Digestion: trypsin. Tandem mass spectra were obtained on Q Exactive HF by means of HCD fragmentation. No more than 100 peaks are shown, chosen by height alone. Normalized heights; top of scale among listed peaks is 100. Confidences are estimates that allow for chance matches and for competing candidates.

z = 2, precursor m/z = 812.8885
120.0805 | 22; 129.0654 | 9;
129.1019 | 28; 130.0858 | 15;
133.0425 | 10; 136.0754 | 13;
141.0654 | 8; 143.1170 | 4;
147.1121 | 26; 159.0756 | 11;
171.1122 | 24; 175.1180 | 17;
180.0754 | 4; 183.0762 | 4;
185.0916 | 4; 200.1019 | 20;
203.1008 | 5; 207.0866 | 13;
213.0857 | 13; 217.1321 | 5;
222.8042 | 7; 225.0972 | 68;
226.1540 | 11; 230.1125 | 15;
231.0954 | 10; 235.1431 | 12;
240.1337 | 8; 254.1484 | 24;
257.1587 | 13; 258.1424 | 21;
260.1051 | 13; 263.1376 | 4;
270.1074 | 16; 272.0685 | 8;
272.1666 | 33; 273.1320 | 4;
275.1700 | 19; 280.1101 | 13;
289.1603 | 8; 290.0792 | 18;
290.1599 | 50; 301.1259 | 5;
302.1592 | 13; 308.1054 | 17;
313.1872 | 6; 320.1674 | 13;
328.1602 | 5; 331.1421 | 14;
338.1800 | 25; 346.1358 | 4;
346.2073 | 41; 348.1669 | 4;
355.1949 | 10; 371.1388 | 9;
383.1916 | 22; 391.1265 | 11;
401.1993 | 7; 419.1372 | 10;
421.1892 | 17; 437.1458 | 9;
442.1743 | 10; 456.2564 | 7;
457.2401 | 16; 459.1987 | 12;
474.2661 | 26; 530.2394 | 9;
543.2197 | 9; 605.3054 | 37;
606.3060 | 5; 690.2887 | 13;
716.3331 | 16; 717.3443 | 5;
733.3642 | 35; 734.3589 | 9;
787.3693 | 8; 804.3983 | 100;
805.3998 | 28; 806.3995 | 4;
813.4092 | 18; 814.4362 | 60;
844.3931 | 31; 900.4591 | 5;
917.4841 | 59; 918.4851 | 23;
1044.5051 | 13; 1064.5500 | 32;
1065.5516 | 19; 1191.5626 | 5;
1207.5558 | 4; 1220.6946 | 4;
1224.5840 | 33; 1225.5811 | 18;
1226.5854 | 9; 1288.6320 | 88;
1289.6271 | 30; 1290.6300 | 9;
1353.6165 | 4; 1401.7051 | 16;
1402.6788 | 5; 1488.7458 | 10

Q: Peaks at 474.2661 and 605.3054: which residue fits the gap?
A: Difference 131.0393, in line with methionine (M) (residue mass 131.0405).

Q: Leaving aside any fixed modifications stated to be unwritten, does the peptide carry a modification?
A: Yes, this peptide has carbamidomethylation on C5.

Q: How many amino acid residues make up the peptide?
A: It contains 14 residues.

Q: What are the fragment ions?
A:
mz,ion
147.11,y1 +K
275.17,y2 +Q
346.21,y3 +A
474.27,y4 +Q
605.31,y5 +M
733.36,y6 +Q
804.40,y7 +A
917.48,y8 +L
1064.55,y9 +F
1224.58,y10 +C(cam)
1353.62,y11 +E
171.11,b2 +LG
401.20,b4 +TE
129.10,y1-H2O
130.09,y1-NH3
257.16,y2-H2O
258.14,y2-NH3
456.26,y4-H2O
457.24,y4-NH3
716.33,y6-NH3
787.37,y7-NH3
900.46,y8-NH3
1207.56,y10-NH3
254.15,b3-H2O
383.19,b4-H2O
543.22,b5-H2O
690.29,b6-H2O
143.12,a2
141.07,GT-H2O internal
159.08,GT internal
200.10,AQ internal
203.10,TE-CO internal
213.09,TE-H2O internal
231.10,TE internal
260.11,QM internal
272.07,EC(cam)-H2O internal
280.11,C(cam)F-CO internal
290.08,EC(cam) internal
308.11,C(cam)F internal
313.19,LAQ internal
328.16,QAQ internal
331.14,AQM internal
391.13,TEC(cam) internal
419.14,EC(cam)F-H2O internal
421.19,C(cam)FL internal
437.15,EC(cam)F internal
459.20,AQMQ internal
120.08,F immonium
133.04,C(cam) immonium
606.31,y5 M+1
805.40,y7 M+1
806.40,y7 M+2
918.49,y8 M+1
1065.55,y9 M+1
1225.58,y10 M+1
1226.59,y10 M+2

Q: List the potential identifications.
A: LGTEC(cam)FLAQMQAQK
Estimated confidence: 0.99